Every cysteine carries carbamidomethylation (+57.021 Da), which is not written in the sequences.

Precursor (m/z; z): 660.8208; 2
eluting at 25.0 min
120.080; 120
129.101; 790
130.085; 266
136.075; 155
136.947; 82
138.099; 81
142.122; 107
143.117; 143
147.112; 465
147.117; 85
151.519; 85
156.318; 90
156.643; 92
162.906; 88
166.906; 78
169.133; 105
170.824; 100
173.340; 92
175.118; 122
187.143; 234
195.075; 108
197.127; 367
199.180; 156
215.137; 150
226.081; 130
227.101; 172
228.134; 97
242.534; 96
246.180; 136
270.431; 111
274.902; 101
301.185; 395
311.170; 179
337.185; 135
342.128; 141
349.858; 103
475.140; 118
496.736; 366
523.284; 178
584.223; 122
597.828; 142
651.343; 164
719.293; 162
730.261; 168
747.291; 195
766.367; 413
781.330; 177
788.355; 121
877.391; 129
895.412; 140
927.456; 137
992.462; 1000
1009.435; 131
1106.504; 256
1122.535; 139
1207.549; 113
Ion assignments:
* 147.112 = y1 +K
* 246.180 = y2 +V
* 523.284 = y4 +NY
* 651.343 = y5 +Q
* 766.367 = y6 +D
* 895.412 = y7 +E
* 992.462 = y8 +P
* 496.736 = y8^2
* 1106.504 = y9 +N
* 1207.549 = y10 +T
* 215.137 = b2 +LT
* 129.101 = y1-18
* 130.085 = y1-17
* 877.391 = y7-18
* 197.127 = b2-18
* 311.170 = b3-18
* 781.330 = b7-17
* 187.143 = a2
* 301.185 = a3
* 227.101 = internal PE
* 342.128 = internal PED
* 584.223 = internal PEDQN
* 747.291 = internal PEDQNY
* 136.075 = Imm-Y
First choice: LTNPEDQNYVK (confidence 99%)
Modified residues: none; Chemical formula: C57H89N15O21; Monoisotopic mass: 1319.6357 Da; Error: -6.6 ppm; Cleavages seen: 9 of 10; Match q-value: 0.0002; Protein match: Helicase HerA central domain-containing protein (Fjoh_3687, A5FDM3); Neutral mass: 1319.627 Da; Order not fixed by the main ion series: N8-Y9

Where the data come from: Biological source: Flavobacterium johnsoniae UW101. Experimental condition: strain: UW101; material: soluble fraction; extract: SDS-PAGE gel bands, trypsin digest. The digestion used trypsin. Mass spectrometer used: Orbitrap Fusion Lumos.